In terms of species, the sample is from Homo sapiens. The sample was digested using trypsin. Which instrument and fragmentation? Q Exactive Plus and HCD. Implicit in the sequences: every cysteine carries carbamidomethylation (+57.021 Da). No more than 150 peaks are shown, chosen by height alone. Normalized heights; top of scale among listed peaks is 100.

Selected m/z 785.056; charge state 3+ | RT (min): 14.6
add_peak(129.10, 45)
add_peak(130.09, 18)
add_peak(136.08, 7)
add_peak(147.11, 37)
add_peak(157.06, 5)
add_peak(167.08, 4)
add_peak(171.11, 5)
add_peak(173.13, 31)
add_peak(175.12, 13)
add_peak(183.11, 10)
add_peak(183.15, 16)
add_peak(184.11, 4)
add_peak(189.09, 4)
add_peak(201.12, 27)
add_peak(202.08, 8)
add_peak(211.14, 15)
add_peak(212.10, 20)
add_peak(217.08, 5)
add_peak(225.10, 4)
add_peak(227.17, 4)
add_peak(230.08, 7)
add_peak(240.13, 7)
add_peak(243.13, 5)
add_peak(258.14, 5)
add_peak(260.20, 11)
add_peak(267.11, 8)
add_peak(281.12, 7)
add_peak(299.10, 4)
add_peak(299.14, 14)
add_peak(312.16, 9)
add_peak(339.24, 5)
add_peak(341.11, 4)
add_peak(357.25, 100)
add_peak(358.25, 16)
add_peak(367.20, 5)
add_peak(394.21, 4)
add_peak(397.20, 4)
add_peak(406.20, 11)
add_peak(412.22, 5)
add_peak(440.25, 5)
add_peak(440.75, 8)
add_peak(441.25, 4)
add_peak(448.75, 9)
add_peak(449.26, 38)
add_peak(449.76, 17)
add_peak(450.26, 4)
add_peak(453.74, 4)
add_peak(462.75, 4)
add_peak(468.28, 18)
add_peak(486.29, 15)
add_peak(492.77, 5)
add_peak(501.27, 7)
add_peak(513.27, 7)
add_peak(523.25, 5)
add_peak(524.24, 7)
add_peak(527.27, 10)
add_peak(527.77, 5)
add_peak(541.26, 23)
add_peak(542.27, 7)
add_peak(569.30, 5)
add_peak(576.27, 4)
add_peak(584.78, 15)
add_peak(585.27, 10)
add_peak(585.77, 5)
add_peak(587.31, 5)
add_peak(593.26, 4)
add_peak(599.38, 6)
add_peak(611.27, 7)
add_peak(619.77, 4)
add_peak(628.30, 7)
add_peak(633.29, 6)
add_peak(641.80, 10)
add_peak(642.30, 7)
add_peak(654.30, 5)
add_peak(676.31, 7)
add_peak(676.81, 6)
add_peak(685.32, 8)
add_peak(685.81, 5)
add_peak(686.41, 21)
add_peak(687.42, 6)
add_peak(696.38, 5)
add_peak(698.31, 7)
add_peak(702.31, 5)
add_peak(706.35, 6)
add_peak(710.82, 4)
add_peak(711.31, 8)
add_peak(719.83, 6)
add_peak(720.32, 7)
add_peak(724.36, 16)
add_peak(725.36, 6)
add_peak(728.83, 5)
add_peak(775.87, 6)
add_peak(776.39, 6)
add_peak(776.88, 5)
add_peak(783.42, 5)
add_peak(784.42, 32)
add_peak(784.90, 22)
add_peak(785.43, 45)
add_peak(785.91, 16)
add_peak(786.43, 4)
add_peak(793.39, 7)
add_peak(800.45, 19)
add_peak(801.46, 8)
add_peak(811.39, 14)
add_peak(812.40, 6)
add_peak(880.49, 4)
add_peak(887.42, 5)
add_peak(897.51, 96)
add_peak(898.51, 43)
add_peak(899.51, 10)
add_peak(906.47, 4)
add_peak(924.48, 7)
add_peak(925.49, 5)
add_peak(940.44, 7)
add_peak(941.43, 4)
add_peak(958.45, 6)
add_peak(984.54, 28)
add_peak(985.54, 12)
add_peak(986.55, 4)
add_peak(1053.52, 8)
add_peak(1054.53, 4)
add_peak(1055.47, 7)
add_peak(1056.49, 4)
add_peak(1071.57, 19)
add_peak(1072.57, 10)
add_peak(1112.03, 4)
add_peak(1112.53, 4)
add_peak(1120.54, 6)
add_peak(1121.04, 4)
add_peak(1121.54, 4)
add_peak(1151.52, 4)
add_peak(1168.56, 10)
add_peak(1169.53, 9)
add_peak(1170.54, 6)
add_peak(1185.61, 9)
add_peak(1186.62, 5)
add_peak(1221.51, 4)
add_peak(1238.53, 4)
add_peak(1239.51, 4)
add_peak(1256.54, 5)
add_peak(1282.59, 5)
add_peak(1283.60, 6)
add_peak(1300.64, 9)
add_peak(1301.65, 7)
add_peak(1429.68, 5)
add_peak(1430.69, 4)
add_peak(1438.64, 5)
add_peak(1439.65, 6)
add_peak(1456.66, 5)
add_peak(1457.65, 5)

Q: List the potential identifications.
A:
1. ISEKEHSLEDNSSPNSLEPLK, 99%

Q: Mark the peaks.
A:
mz,ion
129.10,y1-H2O
130.09,y1-NH3
147.11,y1
173.13,a2
183.11,b2-H2O
183.15,internal PL-CO
184.11,internal PN-CO
189.09,internal SE-CO
201.12,b2
202.08,internal NS
211.14,internal PL
212.10,internal PN
217.08,internal SE
225.10,internal HS
230.08,internal DN
240.13,internal EK-H2O
243.13,internal LE
258.14,internal EK
260.20,y2
267.11,internal EH
281.12,internal SPN-H2O
299.14,internal SPN
312.16,b3-H2O
339.24,y3-H2O
357.25,y3
358.25,y3 13C
397.20,b7-H2O 2+
406.20,b7 2+
412.22,internal PNSL
440.25,b4-H2O
440.75,y8-NH3 2+
441.25,y8-NH3 2+ 13C
449.26,y8 2+
449.76,y8 2+ 13C
453.74,b8-H2O 2+
462.75,b8 2+
468.28,y4-H2O
486.29,y4
492.77,y9 2+
527.27,b9 2+
527.77,b9 2+ 13C
541.26,internal PNSLE
542.27,internal PNSLE 13C
569.30,b5-H2O
576.27,b10-NH3 2+
584.78,b10 2+
585.27,b10 2+ 13C
585.77,b10 2+ 13C2
587.31,b5
599.38,y5
633.29,b11-NH3 2+
641.80,b11 2+
642.30,b11 2+ 13C
676.31,b12-H2O 2+
676.81,b12-H2O 2+ 13C
685.32,b12 2+
685.81,b12 2+ 13C
686.41,y6
687.42,y6 13C
706.35,b6-H2O
719.83,b13-H2O 2+
720.32,b13-NH3 2+
724.36,b6
725.36,b6 13C
728.83,b13 2+
783.42,y7-NH3
793.39,b7-H2O
800.45,y7
801.46,y7 13C
811.39,b7
812.40,b7 13C
897.51,y8
898.51,y8 13C
899.51,y8 13C2
906.47,b8-H2O
924.48,b8
925.49,b8 13C
984.54,y9
985.54,y9 13C
986.55,y9 13C2
1053.52,b9
1054.53,b9 13C
1071.57,y10
1072.57,y10 13C
1112.03,y20-NH3 2+
1112.53,y20-NH3 2+ 13C
1120.54,y20 2+
1121.04,y20 2+ 13C
1121.54,y20 2+ 13C2
1151.52,b10-NH3
1168.56,b10
1185.61,y11
1186.62,y11 13C
1282.59,b11
1283.60,y12-NH3
1300.64,y12
1301.65,y12 13C
1429.68,y13
1430.69,y13 13C
1438.64,b13-H2O
1439.65,b13-H2O 13C
1456.66,b13

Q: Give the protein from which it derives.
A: Synaptotagmin-like protein 2 (SYTL2, Q9HCH5), residues 310 to 330.

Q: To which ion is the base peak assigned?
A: Peak m/z 357.25 -> y3: the last 3 residues (PLK), charge 1+.